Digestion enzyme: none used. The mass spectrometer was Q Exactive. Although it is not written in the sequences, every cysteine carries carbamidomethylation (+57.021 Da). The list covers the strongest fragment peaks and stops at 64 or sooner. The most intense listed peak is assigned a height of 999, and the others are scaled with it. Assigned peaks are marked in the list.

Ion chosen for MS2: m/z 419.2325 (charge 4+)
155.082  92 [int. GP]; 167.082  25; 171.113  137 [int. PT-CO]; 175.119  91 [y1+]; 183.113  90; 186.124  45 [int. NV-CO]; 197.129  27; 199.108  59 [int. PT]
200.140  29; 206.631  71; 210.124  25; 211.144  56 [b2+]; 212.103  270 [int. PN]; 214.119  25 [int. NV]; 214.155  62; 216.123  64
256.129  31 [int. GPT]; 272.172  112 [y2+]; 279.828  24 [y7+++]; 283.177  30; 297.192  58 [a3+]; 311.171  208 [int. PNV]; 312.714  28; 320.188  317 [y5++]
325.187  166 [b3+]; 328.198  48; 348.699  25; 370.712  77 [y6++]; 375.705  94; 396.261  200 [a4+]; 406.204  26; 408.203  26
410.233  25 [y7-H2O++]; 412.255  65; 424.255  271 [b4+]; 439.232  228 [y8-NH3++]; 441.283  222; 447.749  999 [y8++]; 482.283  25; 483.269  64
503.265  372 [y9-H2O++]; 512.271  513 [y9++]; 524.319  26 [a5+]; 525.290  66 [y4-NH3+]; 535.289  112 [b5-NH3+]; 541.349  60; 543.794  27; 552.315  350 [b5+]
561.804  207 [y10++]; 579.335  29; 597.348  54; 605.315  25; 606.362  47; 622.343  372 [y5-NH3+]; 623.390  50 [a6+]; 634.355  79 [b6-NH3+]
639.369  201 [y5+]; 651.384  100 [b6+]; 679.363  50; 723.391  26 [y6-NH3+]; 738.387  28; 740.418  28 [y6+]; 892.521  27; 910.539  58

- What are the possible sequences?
  LPNVQVEGPTPNRPR
Confidence: 99%

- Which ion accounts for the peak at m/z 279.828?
  m/z 279.828 corresponds to y7+++, i.e. the last 7 residues (PTPNRPR), charge 3+.

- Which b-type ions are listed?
  b2, b3, b4, b5 and b6.